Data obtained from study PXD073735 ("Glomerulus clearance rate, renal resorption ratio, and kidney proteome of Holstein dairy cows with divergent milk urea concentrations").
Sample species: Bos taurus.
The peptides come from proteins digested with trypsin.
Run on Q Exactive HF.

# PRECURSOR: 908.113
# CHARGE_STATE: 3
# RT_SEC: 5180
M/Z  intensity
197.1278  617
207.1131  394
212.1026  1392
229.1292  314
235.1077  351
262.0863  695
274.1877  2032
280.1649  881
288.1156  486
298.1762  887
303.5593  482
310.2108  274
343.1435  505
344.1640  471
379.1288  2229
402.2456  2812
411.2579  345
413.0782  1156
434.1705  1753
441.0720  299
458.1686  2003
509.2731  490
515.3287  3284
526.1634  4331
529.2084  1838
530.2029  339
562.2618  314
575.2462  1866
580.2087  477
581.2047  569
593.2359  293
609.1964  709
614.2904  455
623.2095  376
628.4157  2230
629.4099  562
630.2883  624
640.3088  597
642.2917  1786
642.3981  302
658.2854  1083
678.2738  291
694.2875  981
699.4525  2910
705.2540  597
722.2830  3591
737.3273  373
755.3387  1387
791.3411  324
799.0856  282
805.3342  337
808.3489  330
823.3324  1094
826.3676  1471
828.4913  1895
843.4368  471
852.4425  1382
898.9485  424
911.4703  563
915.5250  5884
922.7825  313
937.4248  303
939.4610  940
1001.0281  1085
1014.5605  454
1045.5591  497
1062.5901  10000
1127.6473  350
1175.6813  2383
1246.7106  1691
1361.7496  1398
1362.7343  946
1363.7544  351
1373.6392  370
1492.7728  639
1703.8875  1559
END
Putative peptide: IC[Trioxidation]NM[Oxidation]PVPSLPNMDAIFSEALLQVR
Confidence in the match: 85%
Next best: none of these, probability 15%
Formula: C117H192N30O38S3
Monoisotopic mass: 2721.3176 Da
Bonds covered: 17 of 23
Neutral mass: 2721.317 Da
Order taken from the database: I1-N3, P7-L9, P10-N11, V23-R24
Marked peaks: [(197.1278, "internal PV"), (207.1131, "internal FS-CO"), (212.1026, "internal PN"), (235.1077, "internal FS"), (262.0863, "internal NM[Oxidation]"), (274.1877, "y2"), (280.1649, "internal PSL-H2O"), (298.1762, "internal PSL"), (343.1435, "internal PNM"), (344.1640, "internal M[Oxidation]PV"), (379.1288, "b3"), (402.2456, "y3"), (413.0782, "internal C[Trioxidation]NM[Oxidation]"), (458.1686, "internal PNMD"), (509.2731, "internal PSLPN"), (515.3287, "y4"), (526.1634, "b4"), (529.2084, "internal PNMDA"), (623.2095, "b5"), (628.4157, "y5"), (640.3088, "internal PSLPNM"), (642.2917, "internal PNMDAI"), (658.2854, "b6-CH4SO"), (694.2875, "a6"), (699.4525, "y6"), (705.2540, "b6-NH3"), (722.2830, "b6"), (755.3387, "b7-CH4SO"), (828.4913, "y7"), (843.4368, "y15-H2O++"), (852.4425, "y15++"), (915.5250, "y8"), (1001.0281, "y18++"), (1045.5591, "y9-NH3"), (1062.5901, "y9"), (1175.6813, "y10"), (1246.7106, "y11"), (1361.7496, "y12"), (1492.7728, "y13"), (1703.8875, "y15")]